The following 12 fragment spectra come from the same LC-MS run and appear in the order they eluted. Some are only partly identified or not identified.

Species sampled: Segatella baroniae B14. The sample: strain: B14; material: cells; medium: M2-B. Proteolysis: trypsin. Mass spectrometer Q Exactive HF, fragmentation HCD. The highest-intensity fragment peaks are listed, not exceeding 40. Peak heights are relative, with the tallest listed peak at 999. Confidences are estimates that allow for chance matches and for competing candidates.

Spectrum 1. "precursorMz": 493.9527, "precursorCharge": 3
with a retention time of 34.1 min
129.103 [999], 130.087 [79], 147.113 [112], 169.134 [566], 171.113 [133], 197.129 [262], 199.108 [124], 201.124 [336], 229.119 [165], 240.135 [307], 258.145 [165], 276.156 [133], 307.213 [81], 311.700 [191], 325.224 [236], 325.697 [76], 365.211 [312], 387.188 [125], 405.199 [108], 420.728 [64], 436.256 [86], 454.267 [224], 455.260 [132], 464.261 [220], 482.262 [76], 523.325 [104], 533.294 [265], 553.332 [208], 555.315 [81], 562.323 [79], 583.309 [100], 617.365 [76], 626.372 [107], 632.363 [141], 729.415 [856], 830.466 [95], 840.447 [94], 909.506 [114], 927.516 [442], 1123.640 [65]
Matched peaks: 129.103 y1-H2O, 130.087 y1-NH3, 147.113 y1, 169.134 int(PV-CO), 171.113 int(PT-CO), 197.129 int(PV), 199.108 int(PT), 201.124 a2, 229.119 b2, 258.145 y2-H2O, 276.156 y2, 325.224 int(KPV), 325.697 b6^2+, 365.211 y6^2+, 387.188 y3-H2O, 405.199 y3, 436.256 b4-H2O, 454.267 b4, 455.260 y8-H2O^2+, 464.261 y8^2+, 523.325 int(PTPVK), 533.294 y4, 553.332 b5, 562.323 y10^2+, 583.309 int(PVKEE), 617.365 y11-H2O^2+, 626.372 y11^2+, 632.363 y5, 729.415 y6, 830.466 y7, 909.506 y8-H2O, 927.516 y8, 1123.640 y10
Top hit: VEKPVPTPVKEEK - 99%
Bonds covered: 11 of 12; Neutral mass: 1478.836 Da

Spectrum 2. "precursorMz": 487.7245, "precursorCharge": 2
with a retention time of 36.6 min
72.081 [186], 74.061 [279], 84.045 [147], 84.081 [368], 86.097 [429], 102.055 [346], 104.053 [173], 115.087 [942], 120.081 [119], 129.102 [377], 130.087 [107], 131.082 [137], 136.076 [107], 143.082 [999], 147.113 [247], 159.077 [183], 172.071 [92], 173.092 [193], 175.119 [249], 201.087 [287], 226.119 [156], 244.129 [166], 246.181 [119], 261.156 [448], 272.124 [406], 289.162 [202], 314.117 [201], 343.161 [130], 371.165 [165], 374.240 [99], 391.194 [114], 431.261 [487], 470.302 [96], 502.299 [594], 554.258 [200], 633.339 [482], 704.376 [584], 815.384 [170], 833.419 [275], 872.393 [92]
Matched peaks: 74.061 a1, 120.081 immonium F, 131.082 a2, 136.076 immonium Y, 159.077 b2, 175.119 y1, 371.165 y6-NH3^2+, 391.194 y3, 554.258 y4, 872.393 y8
Top hit: TGGGFYTDR isolated at M+1 - 90%
Bonds covered: 5 of 8; Neutral mass: 973.434 Da (M+1 peak)

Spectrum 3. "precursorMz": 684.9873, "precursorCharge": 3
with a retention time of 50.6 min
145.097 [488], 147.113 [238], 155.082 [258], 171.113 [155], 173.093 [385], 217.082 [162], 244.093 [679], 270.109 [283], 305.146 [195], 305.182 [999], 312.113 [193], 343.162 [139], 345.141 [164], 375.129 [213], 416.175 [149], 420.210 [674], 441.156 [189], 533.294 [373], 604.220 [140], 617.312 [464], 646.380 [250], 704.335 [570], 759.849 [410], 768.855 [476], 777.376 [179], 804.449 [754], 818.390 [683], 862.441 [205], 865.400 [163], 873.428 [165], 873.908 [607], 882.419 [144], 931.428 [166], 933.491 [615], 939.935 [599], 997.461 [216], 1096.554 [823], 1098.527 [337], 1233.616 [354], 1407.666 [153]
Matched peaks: 147.113 y1, 305.182 y3, 343.162 b4, 420.210 y4, 865.400 b16-H2O^2+, 997.461 b10-H2O
Top hit: AAAEESIEDVKNM(ox)LN(deam)DGTK isolated at M+1 - 40%; AAAEESIEDVKN(deam)M(ox)LNDGTK isolated at M+1 - 20%; another sequence or form - 40%
Neutral mass: 2051.940 Da (M+1 peak)

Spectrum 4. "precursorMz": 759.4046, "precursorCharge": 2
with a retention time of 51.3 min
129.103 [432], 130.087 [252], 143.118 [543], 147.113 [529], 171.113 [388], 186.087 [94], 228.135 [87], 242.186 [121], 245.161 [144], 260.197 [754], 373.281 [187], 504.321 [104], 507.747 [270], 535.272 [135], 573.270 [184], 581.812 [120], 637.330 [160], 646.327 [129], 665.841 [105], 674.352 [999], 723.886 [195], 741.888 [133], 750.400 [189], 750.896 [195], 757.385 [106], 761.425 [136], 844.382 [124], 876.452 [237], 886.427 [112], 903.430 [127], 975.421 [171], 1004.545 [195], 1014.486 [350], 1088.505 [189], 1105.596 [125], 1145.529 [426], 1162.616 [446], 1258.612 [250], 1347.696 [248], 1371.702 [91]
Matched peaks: 129.103 y1-H2O, 130.087 y1-NH3, 143.118 a2, 147.113 y1, 171.113 b2, 186.087 int(GQ), 228.135 b3, 242.186 y2-H2O, 260.197 y2, 373.281 y3, 504.321 y4, 507.747 b10^2+, 573.270 b11^2+, 581.812 y10^2+, 637.330 y11-NH3^2+, 665.841 y12-NH3^2+, 674.352 y12^2+, 723.886 y13^2+, 750.400 parent-H2O^2+, 750.896 parent-NH3^2+, 757.385 b8, 761.425 y6, 876.452 y7, 886.427 b9, 1004.545 y8, 1014.486 b10, 1105.596 y9, 1145.529 b11, 1162.616 y10, 1258.612 b12, 1347.696 y12, 1371.702 b13
Top hit: AVGQGTKDEQMILK - 99%
Bonds covered: 13 of 13; Neutral mass: 1516.795 Da

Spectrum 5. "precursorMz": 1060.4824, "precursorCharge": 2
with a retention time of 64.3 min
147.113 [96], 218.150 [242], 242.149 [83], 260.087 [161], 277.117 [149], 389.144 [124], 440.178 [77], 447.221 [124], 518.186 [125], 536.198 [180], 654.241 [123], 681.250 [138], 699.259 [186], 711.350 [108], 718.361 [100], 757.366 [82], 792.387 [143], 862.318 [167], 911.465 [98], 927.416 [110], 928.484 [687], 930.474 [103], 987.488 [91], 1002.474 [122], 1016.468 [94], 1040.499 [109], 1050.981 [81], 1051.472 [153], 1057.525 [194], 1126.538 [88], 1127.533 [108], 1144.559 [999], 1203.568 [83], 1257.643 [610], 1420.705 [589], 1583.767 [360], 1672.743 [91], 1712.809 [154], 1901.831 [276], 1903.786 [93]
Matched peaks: 147.113 y1, 218.150 y2, 260.087 b3, 277.117 int(FE), 389.144 b4-H2O, 440.178 int(FEY), 447.221 y4, 518.186 b5-H2O, 536.198 b5, 681.250 b6-H2O, 699.259 b6, 792.387 y13^2+, 862.318 b7, 911.465 y8-NH3, 928.484 y8, 1002.474 y17^2+, 1040.499 y9-NH3, 1050.981 parent-H2O^2+, 1051.472 parent-NH3^2+, 1057.525 y9, 1126.538 y10-H2O, 1127.533 y10-NH3, 1144.559 y10, 1257.643 y11, 1420.705 y12, 1583.767 y13, 1672.743 b14, 1712.809 y14, 1901.831 b16
Top hit: DGSFEYYISEPIRDNDAK isolated at M+1 - 99%
Bonds covered: 12 of 17; Neutral mass: 2118.950 Da (M+1 peak)

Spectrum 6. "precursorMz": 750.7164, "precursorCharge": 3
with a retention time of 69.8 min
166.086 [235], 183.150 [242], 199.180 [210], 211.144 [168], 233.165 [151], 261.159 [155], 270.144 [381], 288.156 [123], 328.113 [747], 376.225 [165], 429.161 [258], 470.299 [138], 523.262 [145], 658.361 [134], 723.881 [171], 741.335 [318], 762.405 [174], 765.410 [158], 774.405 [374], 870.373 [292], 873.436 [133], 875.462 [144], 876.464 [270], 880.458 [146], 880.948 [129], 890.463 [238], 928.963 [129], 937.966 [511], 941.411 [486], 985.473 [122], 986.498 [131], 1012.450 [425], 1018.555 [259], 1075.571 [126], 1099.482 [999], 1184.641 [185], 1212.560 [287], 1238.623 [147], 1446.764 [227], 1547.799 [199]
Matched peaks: 166.086 y1, 199.180 a2, 261.159 y2-H2O, 328.113 int(PDD), 376.225 y3, 429.161 int(TPDD), 470.299 b4, 723.881 b12^2+, 762.405 b6, 765.410 b13-H2O^2+, 774.405 b13^2+, 873.436 b7-NH3, 880.458 b15^2+, 890.463 b7, 928.963 b16-H2O^2+, 937.966 b16^2+, 986.498 b17^2+, 1018.555 b8, 1446.764 b12, 1547.799 b13
Top hit: LLKDYEQKPTMVTPDDPLF - 99%
Bonds covered: 10 of 18; Neutral mass: 2249.127 Da

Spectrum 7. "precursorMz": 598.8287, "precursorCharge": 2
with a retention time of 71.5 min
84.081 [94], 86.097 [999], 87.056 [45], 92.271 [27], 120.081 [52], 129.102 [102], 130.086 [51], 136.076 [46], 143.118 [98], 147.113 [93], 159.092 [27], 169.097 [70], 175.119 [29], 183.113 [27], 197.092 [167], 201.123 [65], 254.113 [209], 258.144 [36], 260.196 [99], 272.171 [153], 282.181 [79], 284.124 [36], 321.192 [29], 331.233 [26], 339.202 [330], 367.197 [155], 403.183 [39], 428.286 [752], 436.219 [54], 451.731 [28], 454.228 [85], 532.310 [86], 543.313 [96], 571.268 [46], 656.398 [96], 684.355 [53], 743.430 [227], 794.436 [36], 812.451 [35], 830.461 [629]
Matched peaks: 84.081 immonium K-NH3, 86.097 immonium L/I, 129.102 y1-H2O, 130.086 y1-NH3, 147.113 y1, 169.097 a2, 183.113 int(IS-H2O), 197.092 b2, 201.123 int(IS), 254.113 b3, 258.144 int(GIS), 260.196 y2, 282.181 int(PAL), 284.124 int(DPA), 331.233 y3, 339.202 a4, 367.197 b4, 403.183 int(SSLD), 428.286 y4, 436.219 b5-H2O, 454.228 b5, 543.313 y5, 656.398 y6, 743.430 y7, 812.451 y8-H2O, 830.461 y8
Top hit: VN(-nh3)GISSLDPALK - 75%; another sequence or form - 25%
Neutral mass: 1195.643 Da

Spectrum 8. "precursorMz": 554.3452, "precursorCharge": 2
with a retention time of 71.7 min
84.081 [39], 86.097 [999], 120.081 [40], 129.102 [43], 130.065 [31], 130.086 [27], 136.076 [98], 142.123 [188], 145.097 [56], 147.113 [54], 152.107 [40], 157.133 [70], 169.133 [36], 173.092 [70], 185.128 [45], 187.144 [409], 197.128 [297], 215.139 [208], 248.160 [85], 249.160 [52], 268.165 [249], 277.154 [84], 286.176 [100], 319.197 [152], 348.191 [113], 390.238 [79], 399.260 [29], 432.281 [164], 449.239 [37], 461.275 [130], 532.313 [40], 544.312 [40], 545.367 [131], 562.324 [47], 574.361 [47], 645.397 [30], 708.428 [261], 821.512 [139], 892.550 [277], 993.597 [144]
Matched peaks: 84.081 immonium K-NH3, 86.097 immonium L/I, 129.102 y1-H2O, 130.086 y1-NH3, 136.076 immonium Y, 145.097 int(TA-CO), 147.113 y1, 157.133 int(AL-CO), 173.092 int(TA), 185.128 int(AL), 187.144 a2, 197.128 b2-H2O, 215.139 b2, 248.160 y2, 249.160 int(LY-CO), 268.165 b3-H2O, 277.154 int(LY), 286.176 b3, 319.197 y3, 348.191 int(ALY), 390.238 int(LYL), 399.260 b4, 432.281 y4, 449.239 int(TALY), 461.275 int(ALYL), 544.312 b5-H2O, 545.367 y5, 562.324 b5, 708.428 y6, 821.512 y7, 892.550 y8, 993.597 y9
Top hit: ITALYLLATK isolated at M+1 - 99%
Bonds covered: 9 of 9; Neutral mass: 1106.676 Da (M+1 peak)

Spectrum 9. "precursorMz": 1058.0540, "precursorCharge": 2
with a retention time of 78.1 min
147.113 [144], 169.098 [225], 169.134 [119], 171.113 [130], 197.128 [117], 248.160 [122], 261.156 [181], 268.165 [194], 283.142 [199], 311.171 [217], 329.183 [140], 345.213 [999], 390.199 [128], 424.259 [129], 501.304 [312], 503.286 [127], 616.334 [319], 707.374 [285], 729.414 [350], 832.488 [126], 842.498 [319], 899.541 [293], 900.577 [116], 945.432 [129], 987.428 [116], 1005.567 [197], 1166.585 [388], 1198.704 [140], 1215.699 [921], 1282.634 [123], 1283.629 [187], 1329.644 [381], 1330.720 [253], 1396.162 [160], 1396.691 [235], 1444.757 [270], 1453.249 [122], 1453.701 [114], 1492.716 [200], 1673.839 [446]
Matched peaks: 147.113 y1, 169.134 int(VP-CO), 171.113 b2, 197.128 int(VP), 248.160 y2, 311.171 b4-H2O, 329.183 b4, 345.213 y3, 424.259 b5-H2O, 501.304 y5, 616.334 y6, 729.414 y7, 842.498 y8, 1005.567 y9, 1215.699 y11, 1330.720 y12, 1444.757 y13, 1673.839 y15
Top hit: GIGTLN(deam)NNDPLYIIDGVPTK - 50%; GIGTLNN(deam)NDPLYIIDGVPTK - 40%
Neutral mass: 2114.093 Da

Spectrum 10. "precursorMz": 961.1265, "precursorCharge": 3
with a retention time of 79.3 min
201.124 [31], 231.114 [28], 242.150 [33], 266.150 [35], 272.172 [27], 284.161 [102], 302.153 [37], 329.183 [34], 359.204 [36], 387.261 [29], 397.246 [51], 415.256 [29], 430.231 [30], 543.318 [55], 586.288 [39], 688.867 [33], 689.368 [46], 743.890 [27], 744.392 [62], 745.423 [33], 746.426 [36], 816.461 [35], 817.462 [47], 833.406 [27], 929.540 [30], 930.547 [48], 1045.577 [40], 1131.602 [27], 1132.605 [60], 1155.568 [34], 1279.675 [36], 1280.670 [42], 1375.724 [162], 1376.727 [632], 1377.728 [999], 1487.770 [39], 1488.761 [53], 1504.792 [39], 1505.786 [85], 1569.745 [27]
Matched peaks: 231.114 b2-H2O, 302.153 b3-H2O, 586.288 y4, 1155.568 y9, 1569.745 y13
Top hit: FTAVPSGFQYNVGEEVNENVIYFEK isolated at M+1 - 45%; FTAVPSGFQYN(deam)VGEEVNENVIYFEK - 10%; another sequence or form - 45%
Neutral mass: 2880.358 Da (M+1 peak)

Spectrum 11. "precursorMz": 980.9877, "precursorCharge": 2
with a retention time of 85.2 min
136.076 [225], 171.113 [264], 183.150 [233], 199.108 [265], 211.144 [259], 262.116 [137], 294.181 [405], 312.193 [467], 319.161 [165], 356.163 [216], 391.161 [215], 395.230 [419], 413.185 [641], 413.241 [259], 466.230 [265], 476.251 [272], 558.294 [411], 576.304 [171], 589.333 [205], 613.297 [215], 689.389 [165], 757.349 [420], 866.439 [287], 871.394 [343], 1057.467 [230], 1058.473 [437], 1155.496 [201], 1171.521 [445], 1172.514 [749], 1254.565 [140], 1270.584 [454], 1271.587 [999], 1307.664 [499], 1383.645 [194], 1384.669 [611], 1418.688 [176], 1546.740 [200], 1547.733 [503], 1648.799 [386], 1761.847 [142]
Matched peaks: 136.076 immonium Y, 171.113 a2, 183.150 int(PL-CO), 199.108 b2, 211.144 int(PL), 294.181 b3-H2O, 312.193 b3, 319.161 y3, 395.230 b4-H2O, 413.241 b4, 466.230 y4, 558.294 b5-H2O, 576.304 b5, 613.297 y5, 689.389 b6, 757.349 y7, 871.394 y8, 1057.467 y9, 1058.473 y9 M+1, 1171.521 y10, 1172.514 y10 M+1, 1270.584 y11, 1271.587 y11 M+1, 1383.645 y12, 1546.740 y13, 1547.733 y13 M+1
Top hit: TPLTYIVNWNGSFFGDK isolated at M+2 - 90%; TPLTYIVN(deam)WNGSFFGDK isolated at M+1 - 5%
Bonds covered: 12 of 16; Neutral mass: 1959.961 Da (M+2 peak)

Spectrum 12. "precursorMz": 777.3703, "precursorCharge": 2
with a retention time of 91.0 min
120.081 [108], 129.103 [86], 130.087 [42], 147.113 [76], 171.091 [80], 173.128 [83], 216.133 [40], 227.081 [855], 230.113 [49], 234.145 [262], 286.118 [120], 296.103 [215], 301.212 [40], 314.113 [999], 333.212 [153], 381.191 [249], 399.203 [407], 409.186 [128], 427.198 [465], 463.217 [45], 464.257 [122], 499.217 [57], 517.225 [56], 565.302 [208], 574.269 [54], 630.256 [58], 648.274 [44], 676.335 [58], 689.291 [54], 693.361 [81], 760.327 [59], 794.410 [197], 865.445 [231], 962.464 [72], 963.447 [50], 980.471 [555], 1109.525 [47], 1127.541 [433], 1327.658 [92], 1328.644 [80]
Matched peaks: nothing assigned
Top hit: no confident match
Neutral mass: 1552.726 Da